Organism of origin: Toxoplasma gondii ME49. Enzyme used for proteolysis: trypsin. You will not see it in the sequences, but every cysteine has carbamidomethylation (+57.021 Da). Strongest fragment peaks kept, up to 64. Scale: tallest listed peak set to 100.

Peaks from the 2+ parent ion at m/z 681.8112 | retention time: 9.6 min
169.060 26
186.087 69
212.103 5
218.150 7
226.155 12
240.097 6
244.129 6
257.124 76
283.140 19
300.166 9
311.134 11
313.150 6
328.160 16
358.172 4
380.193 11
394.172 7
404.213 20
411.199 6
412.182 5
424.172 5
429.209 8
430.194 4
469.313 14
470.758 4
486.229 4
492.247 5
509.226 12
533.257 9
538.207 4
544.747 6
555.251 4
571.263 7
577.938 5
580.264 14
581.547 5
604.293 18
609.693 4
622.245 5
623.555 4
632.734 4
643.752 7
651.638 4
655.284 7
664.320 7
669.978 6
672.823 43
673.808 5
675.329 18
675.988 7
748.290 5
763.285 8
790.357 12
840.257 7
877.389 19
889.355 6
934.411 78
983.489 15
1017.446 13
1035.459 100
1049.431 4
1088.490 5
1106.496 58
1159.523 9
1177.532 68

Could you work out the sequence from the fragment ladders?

The precursor's neutral mass is 1361.608 Da, given m/z 681.8112 and charge 2+.

The y series is read from the C-terminus and starts from water plus a proton (19.018):
y2 218.150: +199.132 = perhaps A + K (order unknown)
y ion 404.213: +186.063 = perhaps W, or A + D, or E + G (order unknown)
y ion 533.257: +129.044 = E
y ion 604.293: +71.036 = A
y ion 675.329: +71.036 = A
y ion 790.357: +115.028 = D
y ion 877.389: +87.032 = S
y ion 934.411: +57.022 = G
y ion 1035.459: +101.048 = T
y ion 1106.496: +71.037 = A
y ion 1177.532: +71.036 = A
Remainder from the last y ion to MH+: 185.08 = perhaps A + N, or G + Q (order unknown)

Take a proton (1.007) as the start and read the b series from the N-terminus:
b2 186.087: +185.080 = perhaps A + N, or G + Q (order unknown)
b3 257.124: +71.037 = A
b4 328.160: +71.036 = A
b5 429.209: +101.049 = T
b6 486.229: +57.020 = G

What the steps support is <185.080>AATGSDAAE<186.063><199.132>; they leave the rest open.

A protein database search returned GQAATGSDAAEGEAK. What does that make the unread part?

Gap 185.080 -> GQ (185.080)
Gap 186.063 -> GE (186.064)
Gap 199.132 -> AK (199.132)
Whole peptide: calculated 1361.606 Da, measured 1361.608.

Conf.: 0.99
Assigned peaks: b(2)-NH3 169.060, b(2) 186.087, y(2) 218.150, b(3)-NH3 240.097, AAT internal 244.129, b(3) 257.124, a(4) 300.166, b(4)-NH3 311.134, b(4) 328.160, y(4) 404.213, b(5)-H2O 411.199, b(5)-NH3 412.182, b(5) 429.209, y(9)-H2O++ 430.194, b(6) 486.229, y(11)-H2O++ 509.226, y(5) 533.257, y(12)-H2O++ 544.747, b(7)-H2O 555.251, y(13)-H2O++ 580.264, y(6) 604.293, y(7) 675.329, y(8) 790.357, y(9) 877.389, y(10) 934.411, y(11)-H2O 1017.446, y(11) 1035.459, y(12)-H2O 1088.490, y(12) 1106.496, y(13)-H2O 1159.523, y(13) 1177.532